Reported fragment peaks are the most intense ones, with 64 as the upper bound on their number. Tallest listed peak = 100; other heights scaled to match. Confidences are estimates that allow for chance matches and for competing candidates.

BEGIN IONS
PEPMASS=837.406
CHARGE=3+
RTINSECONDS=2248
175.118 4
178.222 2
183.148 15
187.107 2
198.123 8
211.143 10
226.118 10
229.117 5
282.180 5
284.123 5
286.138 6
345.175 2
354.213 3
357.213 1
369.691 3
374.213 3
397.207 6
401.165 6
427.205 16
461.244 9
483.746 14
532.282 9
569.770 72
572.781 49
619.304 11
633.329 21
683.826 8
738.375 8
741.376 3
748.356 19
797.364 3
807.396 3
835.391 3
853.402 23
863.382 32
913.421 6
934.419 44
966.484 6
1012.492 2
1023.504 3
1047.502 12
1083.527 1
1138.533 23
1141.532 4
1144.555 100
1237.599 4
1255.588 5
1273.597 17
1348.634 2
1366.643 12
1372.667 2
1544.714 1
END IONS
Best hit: (+57.02)-PAKTDPADLGDVEPLADDTASQAR (low)
Precursor neutral mass: 2509.196 Da
Peak assignments: {"175.118": "y1", "374.213": "y3", "461.244": "y4", "532.282": "y5", "633.329": "y6", "748.356": "y7", "863.382": "y8", "934.419": "y9", "1047.502": "y10", "1144.555": "y11", "572.781": "y11++", "1273.597": "y12", "1372.667": "y13", "1544.714": "y15", "226.118": "b2", "354.213": "b3", "738.375": "b7", "369.691": "b7++", "853.402": "b8", "427.205": "b8++", "966.484": "b9", "483.746": "b9++", "1023.504": "b10", "1138.533": "b11", "569.770": "b11++", "1237.599": "b12", "619.304": "b12++", "1366.643": "b13", "683.826": "b13++", "1255.588": "y12-H2O", "913.421": "y18-H2O++", "835.391": "b8-H2O", "1348.634": "b13-H2O", "198.123": "a2", "183.148": "int(PL-CO)", "211.143": "int(PL)", "229.117": "int(DL)", "282.180": "int(PLA)", "284.123": "int(DPA)", "286.138": "int(DLG)", "345.175": "int(KTD)", "397.207": "int(PADL)", "401.165": "int(DLGD)"}

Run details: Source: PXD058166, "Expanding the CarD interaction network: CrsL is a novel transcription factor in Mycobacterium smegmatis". The origin of the sample is Mycolicibacterium smegmatis. Sample details: material: cells; genotype: CarD-FLAG; treatment: anhydrotetracycline induction; dose: 1 ng/mL anhydrotetracycline; time: stationary phase (24 h); medium: Middlebrook 7H9 with 0.2% glycerol and 0.05% Tween 80; extract: anti-FLAG immunoprecipitation eluate. Proteins were digested with trypsin. Setup: Orbitrap Fusion Lumos, HCD.